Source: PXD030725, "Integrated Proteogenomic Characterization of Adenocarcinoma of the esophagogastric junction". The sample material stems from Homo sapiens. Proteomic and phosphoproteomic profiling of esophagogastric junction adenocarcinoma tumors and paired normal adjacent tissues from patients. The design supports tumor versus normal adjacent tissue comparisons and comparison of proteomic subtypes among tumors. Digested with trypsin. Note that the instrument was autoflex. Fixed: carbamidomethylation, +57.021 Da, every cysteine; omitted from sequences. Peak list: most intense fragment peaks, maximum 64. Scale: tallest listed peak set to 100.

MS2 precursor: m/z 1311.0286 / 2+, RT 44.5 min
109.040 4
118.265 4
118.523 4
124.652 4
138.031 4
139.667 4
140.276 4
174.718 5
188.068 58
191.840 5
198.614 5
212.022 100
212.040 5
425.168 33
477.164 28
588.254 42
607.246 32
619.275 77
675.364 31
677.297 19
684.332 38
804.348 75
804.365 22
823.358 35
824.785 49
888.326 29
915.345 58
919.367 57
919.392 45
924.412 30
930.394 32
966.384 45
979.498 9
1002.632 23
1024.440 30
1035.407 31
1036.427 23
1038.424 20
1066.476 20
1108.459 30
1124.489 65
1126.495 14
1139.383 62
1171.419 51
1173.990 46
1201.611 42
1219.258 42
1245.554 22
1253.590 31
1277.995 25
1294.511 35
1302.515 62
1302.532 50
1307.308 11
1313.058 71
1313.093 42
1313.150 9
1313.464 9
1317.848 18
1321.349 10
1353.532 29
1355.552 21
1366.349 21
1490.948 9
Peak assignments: 619.275 [y5], 804.365 [y7], 919.392 [y8], 1035.407 [b9-H2O], 1036.427 [b9-NH3], 1066.476 [y9], 1124.489 [b10], 1302.515 [p-NH3++], 1353.532 [y12]
Proposed peptide: YNLDEETTSAGSGDDFDQGDNGWK (90%)
Modifications: none; Elemental formula: C109H153N29O47; Error: -1.8 ppm; Backbone bonds with an ion: 6 of 23; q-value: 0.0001; Protein: Transmembrane 9 superfamily member 1 (TM9SF1, O15321); Species: Homo sapiens; Observed mass: 2620.043 Da